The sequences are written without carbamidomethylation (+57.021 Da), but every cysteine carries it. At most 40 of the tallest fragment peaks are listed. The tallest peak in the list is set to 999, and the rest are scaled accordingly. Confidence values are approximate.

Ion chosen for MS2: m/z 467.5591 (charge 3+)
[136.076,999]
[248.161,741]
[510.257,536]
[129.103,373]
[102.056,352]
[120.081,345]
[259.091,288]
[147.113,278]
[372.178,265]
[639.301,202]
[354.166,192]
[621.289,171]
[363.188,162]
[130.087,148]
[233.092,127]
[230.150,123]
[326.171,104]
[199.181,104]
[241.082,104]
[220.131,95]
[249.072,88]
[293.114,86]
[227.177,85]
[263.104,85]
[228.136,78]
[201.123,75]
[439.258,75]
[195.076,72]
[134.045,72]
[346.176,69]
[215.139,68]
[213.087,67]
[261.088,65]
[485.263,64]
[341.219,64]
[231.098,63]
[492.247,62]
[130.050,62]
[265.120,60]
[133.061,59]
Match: EEIINYEFDTK [99%]
Bonds covered: 8 of 10; Source protein: Signal peptide peptidase (HM13, Q8TCT9); Position in protein: 151-161; Protein's organism: Homo sapiens; Precursor neutral mass: 1399.655 Da; Order taken from the database: N5-Y6
Peak annotations:
102.056,a(1)
120.081,immonium F
129.103,y(1)-H2O
130.087,y(1)-NH3
136.076,immonium Y
147.113,y(1)
199.181,internal II-CO
227.177,internal II
228.136,internal IN
230.150,y(2)-H2O
231.098,a(2)
241.082,b(2)-H2O
248.161,y(2)
259.091,b(2)
263.104,internal FD
265.120,internal YE-CO
293.114,internal YE
341.219,internal IIN
354.166,b(3)-H2O
363.188,y(3)
372.178,b(3)
485.263,b(4)
492.247,y(4)-H2O
510.257,y(4)
621.289,y(5)-H2O
639.301,y(5)

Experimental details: Sample species: Homo sapiens. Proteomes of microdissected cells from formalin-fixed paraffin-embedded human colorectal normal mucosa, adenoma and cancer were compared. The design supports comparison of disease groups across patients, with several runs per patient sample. Conditions of this sample: material: colorectal tissue, microdissected cells (FFPE); clinical group: adenoma. Proteins were digested with trypsin. Precursor fragmentation: HCD.